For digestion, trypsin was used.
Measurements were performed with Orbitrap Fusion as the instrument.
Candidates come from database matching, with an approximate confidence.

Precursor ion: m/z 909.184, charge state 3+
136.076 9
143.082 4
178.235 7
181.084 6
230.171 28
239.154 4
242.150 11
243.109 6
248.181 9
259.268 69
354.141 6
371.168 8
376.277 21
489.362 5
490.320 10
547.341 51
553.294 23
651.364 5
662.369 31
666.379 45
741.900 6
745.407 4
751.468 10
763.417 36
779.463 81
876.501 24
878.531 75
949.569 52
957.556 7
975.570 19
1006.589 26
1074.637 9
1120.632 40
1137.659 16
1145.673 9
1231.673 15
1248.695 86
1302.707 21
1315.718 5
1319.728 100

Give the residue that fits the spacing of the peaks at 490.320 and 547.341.
The observed gap, 57.021, agrees with the residue mass of glycine (G), 57.021.

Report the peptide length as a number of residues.
22 residues.

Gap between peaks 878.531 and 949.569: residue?
A residue mass of 71.037, that of alanine (A), matches the observed gap of 71.038.

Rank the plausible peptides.
(tmt)-HADIIVAGNQAYVAVVLTNGNK(tmt) (prob. 99%)

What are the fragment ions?
136.076 -> imm Y, 230.171 -> tag ion, 243.109 -> int. NQ, 371.168 -> int. AGNQ, 376.277 -> y(1), 490.320 -> y(2), 547.341 -> y(3), 553.294 -> b(3), 651.364 -> b(11)-18^2, 666.379 -> b(4), 741.900 -> b(12)^2, 745.407 -> y(5)-17, 751.468 -> a(5), 779.463 -> b(5), 878.531 -> b(6), 949.569 -> b(7), 957.556 -> y(7)-17, 1006.589 -> b(8), 1120.632 -> b(9), 1231.673 -> b(10)-17, 1248.695 -> b(10), 1302.707 -> b(11)-17, 1319.728 -> b(11)

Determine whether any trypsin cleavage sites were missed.
No.

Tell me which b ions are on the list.
b3, b4, b5, b6, b7, b8, b9, b10, b11 and b12.

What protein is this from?
Probable spore germination lipoprotein YhcN (yhcN, P54598), residues 99 to 120.